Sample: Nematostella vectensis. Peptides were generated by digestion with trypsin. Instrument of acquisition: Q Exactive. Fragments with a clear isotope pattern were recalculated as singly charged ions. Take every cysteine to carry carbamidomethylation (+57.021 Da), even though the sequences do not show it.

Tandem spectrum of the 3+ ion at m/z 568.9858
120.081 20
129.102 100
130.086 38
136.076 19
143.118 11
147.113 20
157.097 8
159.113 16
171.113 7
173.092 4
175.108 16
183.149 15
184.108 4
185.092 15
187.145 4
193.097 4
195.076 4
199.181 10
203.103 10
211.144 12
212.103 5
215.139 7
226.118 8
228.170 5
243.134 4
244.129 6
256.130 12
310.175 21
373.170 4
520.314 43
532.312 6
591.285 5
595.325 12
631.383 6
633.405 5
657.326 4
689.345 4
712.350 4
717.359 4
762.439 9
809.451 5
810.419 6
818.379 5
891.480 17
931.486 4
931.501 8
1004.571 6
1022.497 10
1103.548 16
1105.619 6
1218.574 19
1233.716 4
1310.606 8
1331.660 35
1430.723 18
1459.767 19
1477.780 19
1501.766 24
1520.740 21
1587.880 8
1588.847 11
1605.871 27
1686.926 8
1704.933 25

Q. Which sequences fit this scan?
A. VKEDKTLEEIPLYK
Chance of being right: 0.99

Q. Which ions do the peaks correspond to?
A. 129.102: y1-H2O; 130.086: y1-NH3; 136.076: imm Y; 147.113: y1; 211.144: b2-NH3; 228.170: b2; 310.175: y2; 373.170: int. KED; 520.314: y4; 633.405: y5; 762.439: y6; 891.480: y7; 1004.571: y8; 1105.619: y9; 1233.716: y10; 1459.767: y12-H2O; 1477.780: y12; 1587.880: y13-H2O; 1588.847: y13-NH3; 1605.871: y13; 1704.933: precursor

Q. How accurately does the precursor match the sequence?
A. Computed m/z 568.9855, giving +0.6 ppm error.

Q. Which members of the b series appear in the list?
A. b2.